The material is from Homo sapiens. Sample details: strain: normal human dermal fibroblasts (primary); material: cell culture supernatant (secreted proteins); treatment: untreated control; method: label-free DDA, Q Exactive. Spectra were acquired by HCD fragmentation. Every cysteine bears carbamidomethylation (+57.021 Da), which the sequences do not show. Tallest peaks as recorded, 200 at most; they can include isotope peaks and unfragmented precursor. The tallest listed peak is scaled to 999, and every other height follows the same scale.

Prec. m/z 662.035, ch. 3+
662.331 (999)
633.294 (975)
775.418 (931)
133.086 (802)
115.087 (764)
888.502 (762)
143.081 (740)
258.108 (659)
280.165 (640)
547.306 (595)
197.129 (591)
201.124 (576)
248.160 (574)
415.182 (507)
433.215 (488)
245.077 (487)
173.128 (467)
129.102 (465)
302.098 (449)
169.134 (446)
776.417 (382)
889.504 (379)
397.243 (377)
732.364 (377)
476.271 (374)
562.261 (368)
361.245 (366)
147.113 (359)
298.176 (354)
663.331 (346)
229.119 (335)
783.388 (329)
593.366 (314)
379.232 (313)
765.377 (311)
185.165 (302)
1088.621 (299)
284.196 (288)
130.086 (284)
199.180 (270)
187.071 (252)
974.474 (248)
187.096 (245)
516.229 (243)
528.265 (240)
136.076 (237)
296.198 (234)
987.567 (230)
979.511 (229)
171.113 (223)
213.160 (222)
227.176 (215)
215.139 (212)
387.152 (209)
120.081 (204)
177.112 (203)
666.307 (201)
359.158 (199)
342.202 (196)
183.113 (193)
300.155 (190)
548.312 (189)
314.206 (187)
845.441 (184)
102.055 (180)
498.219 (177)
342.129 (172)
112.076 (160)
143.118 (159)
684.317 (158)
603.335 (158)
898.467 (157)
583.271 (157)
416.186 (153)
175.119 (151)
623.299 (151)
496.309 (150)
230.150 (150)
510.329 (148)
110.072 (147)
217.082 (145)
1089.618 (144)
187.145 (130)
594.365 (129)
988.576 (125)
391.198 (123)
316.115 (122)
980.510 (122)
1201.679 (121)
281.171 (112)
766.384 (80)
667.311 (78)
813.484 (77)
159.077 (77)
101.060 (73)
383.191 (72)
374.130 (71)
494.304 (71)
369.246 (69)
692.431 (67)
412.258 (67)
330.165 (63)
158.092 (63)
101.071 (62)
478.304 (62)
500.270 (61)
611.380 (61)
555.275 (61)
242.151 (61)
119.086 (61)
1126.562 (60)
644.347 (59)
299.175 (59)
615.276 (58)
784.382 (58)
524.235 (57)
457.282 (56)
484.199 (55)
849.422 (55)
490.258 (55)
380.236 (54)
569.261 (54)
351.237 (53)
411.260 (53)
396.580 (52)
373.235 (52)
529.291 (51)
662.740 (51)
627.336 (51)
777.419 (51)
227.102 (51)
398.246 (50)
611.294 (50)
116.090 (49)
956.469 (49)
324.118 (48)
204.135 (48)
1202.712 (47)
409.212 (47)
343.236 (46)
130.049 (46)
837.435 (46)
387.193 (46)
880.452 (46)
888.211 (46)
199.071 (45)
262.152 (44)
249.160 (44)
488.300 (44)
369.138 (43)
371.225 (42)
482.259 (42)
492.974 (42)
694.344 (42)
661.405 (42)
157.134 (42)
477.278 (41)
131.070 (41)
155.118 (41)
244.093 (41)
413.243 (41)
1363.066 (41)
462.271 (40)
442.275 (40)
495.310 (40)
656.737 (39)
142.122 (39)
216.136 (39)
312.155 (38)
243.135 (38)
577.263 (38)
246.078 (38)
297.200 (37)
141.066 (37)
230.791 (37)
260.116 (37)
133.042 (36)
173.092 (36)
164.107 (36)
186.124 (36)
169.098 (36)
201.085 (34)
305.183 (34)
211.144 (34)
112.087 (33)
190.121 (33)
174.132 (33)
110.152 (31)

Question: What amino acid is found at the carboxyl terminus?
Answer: Lysine [K].

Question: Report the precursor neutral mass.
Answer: First m/z − 1.00728, then × 3: 1983.083 Da.

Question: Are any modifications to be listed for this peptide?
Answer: No reportable modification.

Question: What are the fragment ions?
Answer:
- 147.11: y1
- 248.16: y2
- 361.25: y3
- 476.27: y4
- 547.31: y5
- 775.42: y7
- 888.50: y8
- 987.57: y9
- 1088.62: y10
- 143.08: b2
- 258.11: b3
- 387.15: b4
- 484.20: b5
- 583.27: b6
- 684.32: b7
- 783.39: b8
- 129.10: y1-H2O
- 130.09: y1-NH3
- 230.15: y2-H2O
- 343.24: y3-H2O
- 369.14: b4-H2O
- 666.31: b7-H2O
- 765.38: b8-H2O
- 979.51: b10-H2O
- 115.09: a2
- 359.16: a4
- 555.28: a6
- 280.17: int PVT-H2O
- 296.20: int TVL-H2O
- 298.18: int PVT
- 300.16: int LDA
- 302.10: int DAD
- 312.16: int DLT-H2O
- 314.21: int TVL
- 316.12: int ADE
- 324.12: int DEP-H2O
- 330.17: int DLT
- 342.13: int DEP
- 342.20: int ILD
- 397.24: int PVTV
- 415.18: int LDAD
- 510.33: int PVTVL
- 611.38: int PVTVLT
- 102.06: imm. E
- 116.09: a2 iso1
- 281.17: int PVT-H2O iso1
- 297.20: int TVL-H2O iso1
- 398.25: int PVTV iso1
- 416.19: int LDAD iso1
- 477.28: y4 iso1
- 548.31: y5 iso1
- 667.31: b7-H2O iso1
- 766.38: b8-H2O iso1
- 776.42: y7 iso1
- 777.42: y7 iso2
- 889.50: y8 iso1
- 980.51: b10-H2O iso1
- 988.58: y9 iso1
- 1089.62: y10 iso1

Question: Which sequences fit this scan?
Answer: AADEPVTVLTVILDADLTK
ID confidence: near certain, 99%